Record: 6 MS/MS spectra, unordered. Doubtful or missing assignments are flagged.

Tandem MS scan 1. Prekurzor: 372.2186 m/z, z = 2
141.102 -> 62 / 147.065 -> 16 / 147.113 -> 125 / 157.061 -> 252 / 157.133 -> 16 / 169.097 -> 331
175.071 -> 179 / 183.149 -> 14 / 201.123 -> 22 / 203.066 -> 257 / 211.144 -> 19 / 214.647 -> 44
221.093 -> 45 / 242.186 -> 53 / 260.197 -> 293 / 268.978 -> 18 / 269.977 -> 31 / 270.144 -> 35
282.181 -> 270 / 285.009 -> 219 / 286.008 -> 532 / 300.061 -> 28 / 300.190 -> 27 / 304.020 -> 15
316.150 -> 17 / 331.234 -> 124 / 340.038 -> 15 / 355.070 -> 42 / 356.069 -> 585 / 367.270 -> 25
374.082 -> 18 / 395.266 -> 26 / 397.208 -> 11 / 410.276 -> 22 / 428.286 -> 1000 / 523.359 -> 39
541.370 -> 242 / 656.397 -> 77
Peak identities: {"y1 +K": 147.11, "y2 +L": 260.20, "y3 +A": 331.23, "y4 +P": 428.29, "y4^2": 214.65, "y5 +I": 541.37, "y6 +D": 656.40, "b2 +SD": 203.07, "b3 +I": 316.15, "y2-H2O": 242.19, "y4-H2O": 410.28, "a2": 175.07, "internal-PA-CO": 141.10, "internal-PA": 169.10, "internal-IP-CO": 183.15, "internal-IP": 211.14, "internal-IPA": 282.18, "internal-IPAL": 395.27, "internal-DIPA": 397.21}
Proposed sequence: SDIPALK, probability 0.95

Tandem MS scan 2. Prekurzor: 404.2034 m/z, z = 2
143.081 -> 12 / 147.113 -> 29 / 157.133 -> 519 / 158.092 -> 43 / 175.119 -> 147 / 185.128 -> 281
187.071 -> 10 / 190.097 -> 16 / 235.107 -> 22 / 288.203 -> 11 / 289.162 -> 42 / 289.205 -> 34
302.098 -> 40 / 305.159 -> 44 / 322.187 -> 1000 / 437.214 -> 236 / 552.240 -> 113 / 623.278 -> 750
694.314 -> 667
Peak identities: {"y1 +R": 175.12, "y2 +F": 322.19, "y3 +D": 437.21, "y4 +D": 552.24, "y5 +A": 623.28, "y6 +A": 694.31, "b2 +LA": 185.13, "y1-NH3": 158.09, "y2-NH3": 305.16, "a2": 157.13, "internal-AA": 143.08, "internal-AD": 187.07, "internal-ADD": 302.10}
Proposed sequence: LAADDFR, probability 0.98

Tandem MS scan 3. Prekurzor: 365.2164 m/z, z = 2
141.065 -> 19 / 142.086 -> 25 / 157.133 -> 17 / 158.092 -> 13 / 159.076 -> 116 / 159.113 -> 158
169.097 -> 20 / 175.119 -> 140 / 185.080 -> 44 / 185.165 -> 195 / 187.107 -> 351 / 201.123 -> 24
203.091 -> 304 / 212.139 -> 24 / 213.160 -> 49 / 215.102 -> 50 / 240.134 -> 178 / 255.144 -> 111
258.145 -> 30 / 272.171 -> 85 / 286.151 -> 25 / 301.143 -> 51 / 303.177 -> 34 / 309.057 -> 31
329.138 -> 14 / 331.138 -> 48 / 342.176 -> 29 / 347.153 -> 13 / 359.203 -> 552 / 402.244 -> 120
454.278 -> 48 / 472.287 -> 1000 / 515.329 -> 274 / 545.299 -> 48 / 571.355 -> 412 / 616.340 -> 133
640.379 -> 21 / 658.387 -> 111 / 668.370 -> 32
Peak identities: {"y1 +R": 175.12, "y2 +P": 272.17, "y3 +S": 359.20, "y4 +I": 472.29, "y5 +V": 571.36, "y6 +S": 658.39, "b2 +AS": 159.08, "b3 +V": 258.15, "y1-NH3": 158.09, "y2-NH3": 255.14, "y3-NH3": 342.18, "y4-H2O": 454.28, "y6-H2O": 640.38, "b2-H2O": 141.07, "b3-H2O": 240.13, "internal-SV-CO": 159.11, "internal-SV-H2O": 169.10, "internal-VI-CO": 185.17, "internal-SV": 187.11, "internal-IS": 201.12, "internal-VI": 213.16}
Proposed sequence: ASVISPR, probability 0.95

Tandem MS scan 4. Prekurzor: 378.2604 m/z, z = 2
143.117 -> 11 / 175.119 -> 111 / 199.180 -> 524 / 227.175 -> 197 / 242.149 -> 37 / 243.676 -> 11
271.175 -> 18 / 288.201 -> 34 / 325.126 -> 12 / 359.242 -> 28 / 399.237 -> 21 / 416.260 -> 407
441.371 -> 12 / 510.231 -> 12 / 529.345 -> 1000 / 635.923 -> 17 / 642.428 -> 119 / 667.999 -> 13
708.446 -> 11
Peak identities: {"y1 +R": 175.12, "y2 +L": 288.20, "y3 +A": 359.24, "y4 +G": 416.26, "y5 +I": 529.35, "y6 +L": 642.43, "b2 +LL": 227.18, "y2-NH3": 271.18, "y4-NH3": 399.24, "a2": 199.18, "internal-IGA": 242.15}
Proposed sequence: LLIGALR, probability 0.98

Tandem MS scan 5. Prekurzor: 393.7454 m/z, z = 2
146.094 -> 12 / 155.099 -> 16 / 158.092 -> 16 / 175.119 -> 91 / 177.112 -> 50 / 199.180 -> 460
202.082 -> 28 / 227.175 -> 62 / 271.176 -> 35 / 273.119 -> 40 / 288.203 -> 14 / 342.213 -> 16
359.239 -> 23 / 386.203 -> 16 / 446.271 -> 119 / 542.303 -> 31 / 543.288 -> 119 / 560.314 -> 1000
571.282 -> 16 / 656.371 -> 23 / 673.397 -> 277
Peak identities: {"y1 +R": 175.12, "y2 +L": 288.20, "y3 +A": 359.24, "y4 +S": 446.27, "y5 +N": 560.31, "y6 +I": 673.40, "b2 +II": 227.18, "y1-NH3": 158.09, "y2-NH3": 271.18, "y3-NH3": 342.21, "y5-H2O": 542.30, "y5-NH3": 543.29, "y6-NH3": 656.37, "a2": 199.18, "internal-NS": 202.08, "internal-NSA": 273.12, "internal-INSA": 386.20}
Proposed sequence: IINSALR, probability 0.65 or ILNSALR, probability 0.30

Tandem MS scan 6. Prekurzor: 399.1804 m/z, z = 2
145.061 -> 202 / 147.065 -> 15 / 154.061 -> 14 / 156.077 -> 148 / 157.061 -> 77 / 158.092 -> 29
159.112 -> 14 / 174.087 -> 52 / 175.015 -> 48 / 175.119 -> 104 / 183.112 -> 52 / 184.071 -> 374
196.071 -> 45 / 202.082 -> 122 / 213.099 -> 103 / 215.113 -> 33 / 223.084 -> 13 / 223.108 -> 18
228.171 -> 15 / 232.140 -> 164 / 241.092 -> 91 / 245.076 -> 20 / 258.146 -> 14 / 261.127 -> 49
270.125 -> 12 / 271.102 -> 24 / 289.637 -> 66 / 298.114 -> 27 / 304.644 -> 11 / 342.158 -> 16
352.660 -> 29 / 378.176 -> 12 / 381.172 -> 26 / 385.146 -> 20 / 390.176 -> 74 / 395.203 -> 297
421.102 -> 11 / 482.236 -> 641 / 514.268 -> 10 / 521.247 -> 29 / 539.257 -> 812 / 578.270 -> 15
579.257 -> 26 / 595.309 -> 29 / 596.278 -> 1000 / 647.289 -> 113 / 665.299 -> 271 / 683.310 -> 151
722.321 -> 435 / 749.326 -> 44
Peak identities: {"y1 +R": 175.12, "y2 +G": 232.14, "y3 +Y": 395.20, "y4 +S": 482.24, "y5 +G": 539.26, "y6 +G": 596.28, "y7 +S": 683.31, "y7^2": 342.16, "b3 +GGS": 202.08, "y1-NH3": 158.09, "y2-NH3": 215.11, "y3-NH3": 378.18, "y5-H2O": 521.25, "y5-H2O^2": 261.13, "y6-H2O": 578.27, "y6-NH3": 579.26, "y6-H2O^2": 289.64, "y7-H2O": 665.30, "y8-H2O": 722.32, "b3-H2O": 184.07, "b4-H2O": 241.09, "b5-H2O": 298.11, "b6-H2O": 385.15, "a3": 174.09, "precursor-H2O^2": 390.18, "internal-GS": 145.06}
Proposed sequence: GGSGGSYGR, probability 0.99

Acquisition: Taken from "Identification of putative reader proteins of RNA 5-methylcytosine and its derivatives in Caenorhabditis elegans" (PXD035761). The material is from Caenorhabditis elegans. Sample conditions: material: whole worm lysate, RNA bait pulldown; time: gravid adult; medium: NGM plates with E. coli HB101. Protein cleavage by trypsin. These spectra were measured on Q Exactive. Fragments with a clear isotope pattern were recalculated as singly charged ions.